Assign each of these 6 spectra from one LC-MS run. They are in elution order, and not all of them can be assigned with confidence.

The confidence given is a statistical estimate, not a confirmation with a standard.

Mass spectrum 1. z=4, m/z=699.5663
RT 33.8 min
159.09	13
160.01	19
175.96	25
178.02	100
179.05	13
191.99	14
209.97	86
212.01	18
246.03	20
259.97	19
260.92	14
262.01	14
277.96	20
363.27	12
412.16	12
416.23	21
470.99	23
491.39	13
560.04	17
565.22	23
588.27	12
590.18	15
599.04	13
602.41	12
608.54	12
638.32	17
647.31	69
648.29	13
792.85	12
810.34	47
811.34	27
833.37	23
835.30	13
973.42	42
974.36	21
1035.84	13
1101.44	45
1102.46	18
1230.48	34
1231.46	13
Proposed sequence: not identified

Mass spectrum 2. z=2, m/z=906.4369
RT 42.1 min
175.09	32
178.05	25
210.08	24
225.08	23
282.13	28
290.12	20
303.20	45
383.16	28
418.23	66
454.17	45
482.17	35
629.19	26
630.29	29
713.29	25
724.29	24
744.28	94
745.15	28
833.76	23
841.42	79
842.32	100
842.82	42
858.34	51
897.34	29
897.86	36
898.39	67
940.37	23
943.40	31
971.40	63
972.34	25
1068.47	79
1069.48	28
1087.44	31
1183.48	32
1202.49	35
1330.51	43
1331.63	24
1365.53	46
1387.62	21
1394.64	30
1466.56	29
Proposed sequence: H[+57.0215]STVFDNLPNPDDRK (low); else [+57.0215]-HSTVFDNLPNPDDRK (very low)
Peak labels (best match):
175.09	32 (unknown)
178.05	25 (unknown)
210.08	24 (unknown)
225.08	23 (unknown)
282.13	28 (b2+)
290.12	20 (unknown)
303.20	45 (y2+)
383.16	28 (b3+)
418.23	66 (y3+)
454.17	45 (a4+)
482.17	35 (b4+)
629.19	26 (b5+)
630.29	29 (y5+)
713.29	25 (unknown)
724.29	24 (unknown)
744.28	94 (y6+ or b6+)
745.15	28 (unknown)
833.76	23 (unknown)
841.42	79 (y7+)
842.32	100 (unknown)
842.82	42 (unknown)
858.34	51 (b7+)
897.34	29 (unknown)
897.86	36 (precursor-H2O++)
898.39	67 (precursor-NH3++)
940.37	23 (unknown)
943.40	31 (unknown)
971.40	63 (b8+)
972.34	25 (b8+ M+1)
1068.47	79 (y9+)
1069.48	28 (y9+ M+1)
1087.44	31 (unknown)
1183.48	32 (y10+)
1202.49	35 (unknown)
1330.51	43 (y11+)
1331.63	24 (y11+ M+1)
1365.53	46 (unknown)
1387.62	21 (unknown)
1394.64	30 (b12+)
1466.56	29 (unknown)

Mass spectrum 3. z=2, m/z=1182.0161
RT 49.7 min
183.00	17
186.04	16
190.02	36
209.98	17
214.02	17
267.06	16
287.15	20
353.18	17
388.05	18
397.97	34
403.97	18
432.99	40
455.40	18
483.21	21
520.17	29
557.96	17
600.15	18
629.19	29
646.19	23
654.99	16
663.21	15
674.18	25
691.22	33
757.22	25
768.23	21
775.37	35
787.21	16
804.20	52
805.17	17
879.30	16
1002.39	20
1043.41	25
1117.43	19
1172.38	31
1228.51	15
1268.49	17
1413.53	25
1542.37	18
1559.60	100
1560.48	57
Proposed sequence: [+57.0215]-C[+57.0215]SQSGNLPGC[+57.0215]QDNLEEELQK (very low)
Peak labels:
183.00	17 (unknown)
186.04	16 (unknown)
190.02	36 (a1+)
209.98	17 (unknown)
214.02	17 (unknown)
267.06	16 (unknown)
287.15	20 (unknown)
353.18	17 (unknown)
388.05	18 (y3+)
397.97	34 (unknown)
403.97	18 (unknown)
432.99	40 (b3+)
455.40	18 (unknown)
483.21	21 (unknown)
520.17	29 (b4+)
557.96	17 (unknown)
600.15	18 (unknown)
629.19	29 (y5-NH3+)
646.19	23 (y5+)
654.99	16 (unknown)
663.21	15 (a6+)
674.18	25 (b6-NH3+)
691.22	33 (b6+)
757.22	25 (y6-H2O+)
768.23	21 (unknown)
775.37	35 (y6+)
787.21	16 (b7-NH3+)
804.20	52 (b7+)
805.17	17 (b7+ M+1)
879.30	16 (unknown)
1002.39	20 (y8+)
1043.41	25 (unknown)
1117.43	19 (y9+)
1172.38	31 (unknown)
1228.51	15 (y10-NH3+)
1268.49	17 (unknown)
1413.53	25 (unknown)
1542.37	18 (unknown)
1559.60	100 (y13+)
1560.48	57 (y13+ M+1)

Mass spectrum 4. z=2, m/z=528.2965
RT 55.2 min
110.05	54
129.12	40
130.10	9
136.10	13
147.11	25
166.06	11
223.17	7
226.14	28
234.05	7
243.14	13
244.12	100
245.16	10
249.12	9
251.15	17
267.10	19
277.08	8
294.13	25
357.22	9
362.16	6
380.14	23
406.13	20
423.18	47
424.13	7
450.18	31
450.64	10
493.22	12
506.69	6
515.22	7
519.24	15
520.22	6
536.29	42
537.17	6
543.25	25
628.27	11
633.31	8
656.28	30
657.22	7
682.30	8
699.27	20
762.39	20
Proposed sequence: [+43.0058]-IHELYLPK (fairly high)
Peak labels:
110.05	54 (H immonium)
129.12	40 (a1+)
130.10	9 (unknown)
136.10	13 (Y immonium)
147.11	25 (y1+)
166.06	11 (unknown)
223.17	7 (unknown)
226.14	28 (y2-H2O+)
234.05	7 (unknown)
243.14	13 (unknown)
244.12	100 (y2+)
245.16	10 (unknown)
249.12	9 (unknown)
251.15	17 (unknown)
267.10	19 (unknown)
277.08	8 (unknown)
294.13	25 (b2+)
357.22	9 (y3+)
362.16	6 (unknown)
380.14	23 (unknown)
406.13	20 (unknown)
423.18	47 (b3+)
424.13	7 (b3+ M+1)
450.18	31 (y7++)
450.64	10 (unknown)
493.22	12 (unknown)
506.69	6 (unknown)
515.22	7 (unknown)
519.24	15 (precursor-H2O++)
520.22	6 (unknown)
536.29	42 (b4+)
537.17	6 (b4+ M+1)
543.25	25 (unknown)
628.27	11 (unknown)
633.31	8 (y5+)
656.28	30 (unknown)
657.22	7 (unknown)
682.30	8 (b5-NH3+)
699.27	20 (b5+)
762.39	20 (y6+)

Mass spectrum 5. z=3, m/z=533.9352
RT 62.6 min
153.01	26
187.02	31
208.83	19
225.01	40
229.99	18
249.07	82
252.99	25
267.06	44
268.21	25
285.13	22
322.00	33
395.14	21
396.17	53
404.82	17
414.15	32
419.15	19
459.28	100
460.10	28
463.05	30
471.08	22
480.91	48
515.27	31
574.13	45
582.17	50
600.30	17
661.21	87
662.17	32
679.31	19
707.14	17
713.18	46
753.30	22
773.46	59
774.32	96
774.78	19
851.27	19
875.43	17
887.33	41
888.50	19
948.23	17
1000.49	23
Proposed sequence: EHFADLLLSN[+0.9840]HFR (high)
Peak labels:
153.01	26 (unknown)
187.02	31 (unknown)
208.83	19 (unknown)
225.01	40 (unknown)
229.99	18 (y3++)
249.07	82 (b2-H2O+)
252.99	25 (unknown)
267.06	44 (b2+)
268.21	25 (unknown)
285.13	22 (unknown)
322.00	33 (y2+)
395.14	21 (unknown)
396.17	53 (y10+++ or b3-H2O+)
404.82	17 (b7-H2O++)
414.15	32 (b3+ or b7++)
419.15	19 (unknown)
459.28	100 (y3+)
460.10	28 (y3+ M+1)
463.05	30 (unknown)
471.08	22 (unknown)
480.91	48 (unknown)
515.27	31 (unknown)
574.13	45 (y4+)
582.17	50 (b5-H2O+)
600.30	17 (b5+)
661.21	87 (y5+)
662.17	32 (y5+ M+1)
679.31	19 (unknown)
707.14	17 (unknown)
713.18	46 (b6+ or b12++)
753.30	22 (unknown)
773.46	59 (unknown)
774.32	96 (y6+)
774.78	19 (unknown)
851.27	19 (unknown)
875.43	17 (unknown)
887.33	41 (y7+)
888.50	19 (y7+ M+1)
948.23	17 (unknown)
1000.49	23 (y8+)

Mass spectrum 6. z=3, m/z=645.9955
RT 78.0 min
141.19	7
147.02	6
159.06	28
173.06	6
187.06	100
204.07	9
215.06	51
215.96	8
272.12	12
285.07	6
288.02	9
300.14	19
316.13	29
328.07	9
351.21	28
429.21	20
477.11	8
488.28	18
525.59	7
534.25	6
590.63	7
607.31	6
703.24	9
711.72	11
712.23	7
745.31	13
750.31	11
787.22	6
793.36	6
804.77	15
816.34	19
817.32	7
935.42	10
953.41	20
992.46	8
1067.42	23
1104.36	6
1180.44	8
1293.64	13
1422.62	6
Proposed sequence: DVIWELLNHAQEHFGK (high)
Peak labels:
141.19	7 (unknown)
147.02	6 (y1+)
159.06	28 (W immonium)
173.06	6 (unknown)
187.06	100 (a2+)
204.07	9 (y2+)
215.06	51 (b2+)
215.96	8 (unknown)
272.12	12 (unknown)
285.07	6 (unknown)
288.02	9 (unknown)
300.14	19 (a3+)
316.13	29 (unknown)
328.07	9 (b3+)
351.21	28 (y3+)
429.21	20 (unknown)
477.11	8 (y8++)
488.28	18 (y4+)
525.59	7 (unknown)
534.25	6 (y9++)
590.63	7 (y10++)
607.31	6 (unknown)
703.24	9 (y12-NH3++ or y12-H2O++)
711.72	11 (y12++)
712.23	7 (unknown)
745.31	13 (y6+)
750.31	11 (unknown)
787.22	6 (unknown)
793.36	6 (b13++)
804.77	15 (y13++)
816.34	19 (y7+)
817.32	7 (y7+ M+1)
935.42	10 (y8-H2O+)
953.41	20 (y8+)
992.46	8 (unknown)
1067.42	23 (y9+)
1104.36	6 (unknown)
1180.44	8 (y10+)
1293.64	13 (y11+)
1422.62	6 (y12+)

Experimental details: The digestion used trypsin. Which fragmentation method? HCD. Fragment m/z values are accurate only to about 0.5.